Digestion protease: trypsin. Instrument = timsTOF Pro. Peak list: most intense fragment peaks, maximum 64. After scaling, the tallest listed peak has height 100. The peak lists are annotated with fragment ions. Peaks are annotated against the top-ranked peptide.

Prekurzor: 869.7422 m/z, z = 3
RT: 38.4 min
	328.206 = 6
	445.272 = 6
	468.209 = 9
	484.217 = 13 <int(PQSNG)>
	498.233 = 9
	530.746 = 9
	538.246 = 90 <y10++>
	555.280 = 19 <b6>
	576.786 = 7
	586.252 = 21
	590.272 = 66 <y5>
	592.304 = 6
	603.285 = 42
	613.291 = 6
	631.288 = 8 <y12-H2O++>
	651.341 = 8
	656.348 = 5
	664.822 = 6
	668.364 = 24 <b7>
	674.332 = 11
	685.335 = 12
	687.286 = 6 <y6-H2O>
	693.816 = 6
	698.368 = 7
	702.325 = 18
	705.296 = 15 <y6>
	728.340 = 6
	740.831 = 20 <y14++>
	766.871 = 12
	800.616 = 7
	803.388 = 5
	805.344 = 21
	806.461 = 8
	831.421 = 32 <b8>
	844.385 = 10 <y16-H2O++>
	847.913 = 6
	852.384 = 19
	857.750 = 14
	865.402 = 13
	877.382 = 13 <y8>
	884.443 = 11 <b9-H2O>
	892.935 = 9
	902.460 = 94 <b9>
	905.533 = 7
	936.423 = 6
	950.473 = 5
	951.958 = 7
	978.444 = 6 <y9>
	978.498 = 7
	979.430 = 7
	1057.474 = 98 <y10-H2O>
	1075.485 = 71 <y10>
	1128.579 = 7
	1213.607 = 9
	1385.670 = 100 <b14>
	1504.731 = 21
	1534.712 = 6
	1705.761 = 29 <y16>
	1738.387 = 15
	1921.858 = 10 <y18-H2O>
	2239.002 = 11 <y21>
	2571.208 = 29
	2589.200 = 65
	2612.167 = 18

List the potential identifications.
APSIGELYAPQSNGFPTATDPC[+57.0215]SAR (high, 99%)

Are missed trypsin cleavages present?
None.

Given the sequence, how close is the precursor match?
The expected m/z is 869.7430, making the error -0.9 ppm.

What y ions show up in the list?
y5, y6, y8, y9, y10, y14, y16 and y21.